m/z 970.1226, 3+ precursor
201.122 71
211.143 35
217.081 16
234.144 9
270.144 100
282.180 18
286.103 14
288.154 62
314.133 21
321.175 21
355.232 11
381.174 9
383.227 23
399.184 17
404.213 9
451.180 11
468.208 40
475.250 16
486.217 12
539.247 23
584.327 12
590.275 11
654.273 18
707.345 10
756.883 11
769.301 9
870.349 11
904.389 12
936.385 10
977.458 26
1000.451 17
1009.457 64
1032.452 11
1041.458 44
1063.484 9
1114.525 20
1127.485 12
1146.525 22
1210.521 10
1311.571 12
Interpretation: SLSISEPIPIASNSHTM(+15.99)GSLTDDAM(+15.99)SSK (prob. 90%)
PTMs: oxidation on M17 and oxidation on M25
Intensity explained: 84%
Bonds covered: 13 of 27
Species: Saccharomyces cerevisiae
Measured neutral mass: 2907.346 Da
Peaks accounted for:
- 270.144: b3-H2O
- 201.122: b2
- 1009.457: y20-CH4SO^2
- 288.154: b3
- 1041.458: y20^2
- 468.208: y4
- 211.143: int(PI)
- 539.247: y5
- 383.227: b4-H2O
- 1146.525: y22^2
- 321.175: y3
- 314.133: int(SEP)
- 1114.525: y22-CH4SO^2
- 654.273: y6
- 282.180: int(PIA)
- 475.250: y5-CH4SO
- 217.081: int(SE)
- 904.389: y18-CH4SO^2
- 1127.485: y11
- 1311.571: y13-CH4SO
- 590.275: y6-CH4SO
- 870.349: y8
- 451.180: y4-NH3
- 1032.452: y20-H2O^2
- 936.385: y18^2
- 1210.521: y12-CH4SO
- 404.213: y4-CH4SO
- 234.144: y2
- 1063.484: y11-CH4SO
- 769.301: y7

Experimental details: Biological source: Saccharomyces cerevisiae. Sample conditions: material: purified Dot1p protein (gel band). Enzyme: trypsin. Spectrometer: Q Exactive HF.